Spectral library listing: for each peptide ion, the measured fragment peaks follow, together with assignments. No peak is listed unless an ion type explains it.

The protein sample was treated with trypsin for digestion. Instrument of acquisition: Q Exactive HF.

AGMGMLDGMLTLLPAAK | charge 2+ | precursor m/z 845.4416
129.102;63 "y1-H2O" | 130.086;20 "y1-NH3" | 147.112;51 "y1" | 161.073;16 "int(GM-CO)" | 169.097;63 "int(PA)" | 189.069;81 "int(GM)" | 200.139;22 "y2-H2O" | 201.123;46 "y2-NH3" | 211.143;16 "int(LP)" | 218.149;130 "y2"
229.118;19 "int(LD)" | 240.133;96 "int(PAA)" | 246.091;36 "int(GMG)" | 289.187;50 "y3" | 302.154;26 "int(GML)" | 304.095;40 "int(DGM)" | 317.127;122 "b4" | 368.230;40 "y4-H2O" | 386.239;999 "y4" | 417.181;53 "int(GMLD)"
448.166;68 "b5" | 499.323;161 "y5" | 612.404;54 "y6" | 713.456;103 "y7" | 826.540;116 "y8" | 1014.601;160 "y10" | 1060.460;16 "b11-H2O" | 1129.626;220 "y11" | 1242.709;141 "y12" | 1373.742;37 "y13"
1430.768;40 "y14"
Reliability: 0.99

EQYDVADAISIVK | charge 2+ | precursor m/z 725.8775
101.071;64 "Q immonium" | 102.055;204 "a1" | 129.102;233 "y1-H2O" | 130.086;114 "y1-NH3" | 136.075;999 "Y immonium" | 147.113;204 "y1" | 173.128;69 "int(IS-CO)" | 201.123;123 "int(IS)" | 229.154;224 "y2-NH3" | 240.097;761 "b2-H2O"
246.180;170 "y2" | 258.108;378 "b2" | 279.097;282 "int(YD)" | 357.174;52 "int(VADA)" | 359.263;64 "y3" | 378.163;73 "int(YDV)" | 403.160;164 "b3-H2O" | 446.296;346 "y4" | 518.187;355 "b4-H2O" | 559.375;82 "y5"
617.257;56 "b5-H2O" | 630.417;144 "y6" | 745.444;208 "y7" | 816.481;503 "y8" | 915.546;183 "y9" | 1030.575;198 "y10" | 1193.640;178 "y11"
Reliability: 0.99

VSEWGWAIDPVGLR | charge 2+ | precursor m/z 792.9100
159.091;428 "W immonium" | 169.097;119 "b2-H2O" | 175.119;120 "y1" | 288.203;52 "y2" | 298.139;212 "b3-H2O" | 403.161;59 "int(SEW)" | 501.224;57 "int(WGWA)" | 541.343;999 "y5" | 656.367;184 "y6" | 769.449;238 "y7"
840.490;381 "y8" | 1026.568;126 "y9" | 1083.597;493 "y10" | 1269.668;69 "y11"
Reliability: 0.99

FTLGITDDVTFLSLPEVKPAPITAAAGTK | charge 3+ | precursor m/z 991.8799
215.139;135 "int(TL)" | 221.128;169 "a2" | 227.102;85 "int(PE)" | 231.112;247 "b2-H2O" | 249.123;215 "b2" | 261.157;28 "int(FL)" | 272.158;127 "int(TLG)" | 305.182;35 "y3" | 344.196;135 "b3-H2O" | 376.218;42 "y4"
401.219;99 "b4-H2O" | 419.228;284 "b4" | 447.252;34 "y5" | 454.265;44 "int(PEVK)" | 514.301;76 "b5-H2O" | 619.328;33 "y7" | 622.349;39 "int(PEVKPA)" | 725.917;209 "y15++" | 825.968;100 "y17++" | 829.469;180 "y9"
882.509;81 "y18++" | 944.464;33 "b9-H2O" | 956.038;91 "y19++" | 962.484;34 "b9" | 979.546;29 "y11-H2O" | 997.565;660 "y11" | 1006.575;180 "y20++" | 1045.508;29 "b10-H2O" | 1056.098;76 "y21++" | 1113.610;108 "y22++"
1125.650;286 "y12" | 1171.123;111 "y23++" | 1213.135;29 "y24-NH3++" | 1221.668;380 "y24++" | 1224.714;110 "y13" | 1278.183;39 "y25++" | 1306.703;121 "y26++" | 1353.751;33 "y14" | 1432.784;35 "y15-H2O" | 1433.807;29 "y15-NH3"
1450.821;999 "y15" | 1650.935;203 "y17" | 1764.016;82 "y18"
Reliability: 0.99